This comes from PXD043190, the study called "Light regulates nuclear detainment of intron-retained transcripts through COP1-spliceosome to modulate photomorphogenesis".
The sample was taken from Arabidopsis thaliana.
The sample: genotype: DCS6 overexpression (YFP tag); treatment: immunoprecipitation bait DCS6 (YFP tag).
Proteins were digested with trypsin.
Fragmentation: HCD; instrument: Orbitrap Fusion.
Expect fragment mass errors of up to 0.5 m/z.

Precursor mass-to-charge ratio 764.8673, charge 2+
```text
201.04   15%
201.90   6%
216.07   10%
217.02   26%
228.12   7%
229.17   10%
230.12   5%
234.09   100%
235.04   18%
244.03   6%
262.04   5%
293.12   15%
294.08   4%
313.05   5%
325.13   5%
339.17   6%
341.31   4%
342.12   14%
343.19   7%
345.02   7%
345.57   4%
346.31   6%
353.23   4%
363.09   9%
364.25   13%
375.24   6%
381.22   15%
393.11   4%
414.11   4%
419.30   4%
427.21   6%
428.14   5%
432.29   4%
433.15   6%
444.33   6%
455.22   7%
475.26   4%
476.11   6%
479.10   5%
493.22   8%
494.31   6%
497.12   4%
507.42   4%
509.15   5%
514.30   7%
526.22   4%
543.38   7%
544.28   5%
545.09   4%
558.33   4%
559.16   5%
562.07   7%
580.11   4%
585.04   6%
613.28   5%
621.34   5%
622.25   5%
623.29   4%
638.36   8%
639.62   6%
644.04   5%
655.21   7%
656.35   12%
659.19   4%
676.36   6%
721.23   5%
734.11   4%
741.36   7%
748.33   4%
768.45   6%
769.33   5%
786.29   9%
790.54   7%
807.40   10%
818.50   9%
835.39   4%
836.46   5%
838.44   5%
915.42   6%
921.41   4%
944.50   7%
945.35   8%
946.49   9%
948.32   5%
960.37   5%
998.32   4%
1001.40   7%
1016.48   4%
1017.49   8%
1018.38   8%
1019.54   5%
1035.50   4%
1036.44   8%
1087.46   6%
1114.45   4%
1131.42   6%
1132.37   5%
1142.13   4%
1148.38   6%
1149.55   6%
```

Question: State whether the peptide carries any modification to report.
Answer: No.

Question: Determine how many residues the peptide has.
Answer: Peptide length = 13 residues.

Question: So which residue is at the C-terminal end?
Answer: The residue is glutamine (Q).

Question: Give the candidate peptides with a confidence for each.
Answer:
1. SLYESNLNNLFSQ [99%]

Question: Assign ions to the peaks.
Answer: [(234.09, "y2"), (381.22, "y3"), (835.39, "y7"), (1036.44, "y9"), (201.04, "b2"), (364.25, "b3"), (493.22, "b4"), (580.11, "b5"), (807.40, "b7"), (921.41, "b8"), (1035.50, "b9"), (216.07, "y2-H2O"), (217.02, "y2-NH3"), (363.09, "y3-H2O"), (818.50, "y7-NH3"), (346.31, "b3-H2O"), (475.26, "b4-H2O"), (676.36, "b6-H2O"), (1017.49, "b9-H2O"), (1018.38, "b9-NH3 or y9-H2O")]

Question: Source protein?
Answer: Cysteine-rich repeat secretory protein 38 (CRRSP38, Q9LRJ9), residues 50 to 62; number of other genes with the same peptide: 1.

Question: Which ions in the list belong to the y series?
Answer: y2, y3, y7 and y9.

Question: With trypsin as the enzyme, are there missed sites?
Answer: None.